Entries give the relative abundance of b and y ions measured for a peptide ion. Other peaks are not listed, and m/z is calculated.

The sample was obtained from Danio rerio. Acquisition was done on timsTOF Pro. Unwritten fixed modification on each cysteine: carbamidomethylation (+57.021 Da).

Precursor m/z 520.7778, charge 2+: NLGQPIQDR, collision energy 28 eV
(228.134, 25) (b2)
(285.156, 21) (b3)
(290.146, 28) (y2)
(413.214, 33) (b4)
(418.204, 25) (y3)
(531.289, 17) (y4)
(623.351, 10) (b6)
(628.341, 100) (y5)
(751.410, 13) (b7)
(756.400, 26) (y6)
(813.421, 19) (y7)

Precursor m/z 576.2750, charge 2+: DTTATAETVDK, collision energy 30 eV
(262.140, 39) (y2)
(318.130, 24) (b3)
(361.208, 32) (y3)
(389.167, 54) (b4)
(462.256, 44) (y4)
(490.214, 33) (b5)
(561.251, 20) (b6)
(591.298, 19) (y5)
(662.336, 100) (y6)
(763.383, 84) (y7)
(834.420, 19) (y8)
(935.468, 40) (y9)

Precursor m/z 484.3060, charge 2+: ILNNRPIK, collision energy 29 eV
(227.175, 10) (b2)
(260.197, 24) (y2)
(341.218, 10) (b3)
(357.250, 42) (y3)
(513.351, 25) (y4)
(611.362, 18) (b5)
(627.394, 51) (y5)
(708.415, 5) (b6)
(741.437, 22) (y6)
(821.499, 21) (b7)
(854.521, 100) (y7)